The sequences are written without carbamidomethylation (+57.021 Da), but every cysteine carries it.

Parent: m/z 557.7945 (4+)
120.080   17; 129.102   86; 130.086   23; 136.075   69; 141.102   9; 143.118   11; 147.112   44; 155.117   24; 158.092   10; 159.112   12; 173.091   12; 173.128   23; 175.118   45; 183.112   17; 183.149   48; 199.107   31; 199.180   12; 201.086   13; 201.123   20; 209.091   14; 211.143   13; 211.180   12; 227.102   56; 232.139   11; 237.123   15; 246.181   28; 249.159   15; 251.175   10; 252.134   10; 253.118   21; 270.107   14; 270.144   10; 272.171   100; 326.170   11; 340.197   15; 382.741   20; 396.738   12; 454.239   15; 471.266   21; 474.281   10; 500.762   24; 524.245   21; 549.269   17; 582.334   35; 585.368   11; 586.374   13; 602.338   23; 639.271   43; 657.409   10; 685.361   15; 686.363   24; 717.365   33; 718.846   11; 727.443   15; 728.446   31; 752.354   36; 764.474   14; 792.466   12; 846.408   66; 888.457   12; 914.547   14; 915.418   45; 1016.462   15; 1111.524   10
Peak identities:
147.112,y1 +K
246.181,y2 +V
1111.524,y9
718.846,y12++ +PEV
454.239,b4
582.334,b5 +K
340.197,b6++ +P
792.466,b7 +L
396.738,b7++
129.102,y1-H2O
130.086,y1-NH3
764.474,a7
136.075,imm Y
What it could be:
  (+26.02)-RSPSKPLPEVTDEYKNDVK | very low

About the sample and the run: Sample species: Homo sapiens. Recorded for this sample: strain: OCI-AML5; material: cells. For digestion, trypsin was used. Precursors were fragmented using HCD; instrument: Q Exactive HF.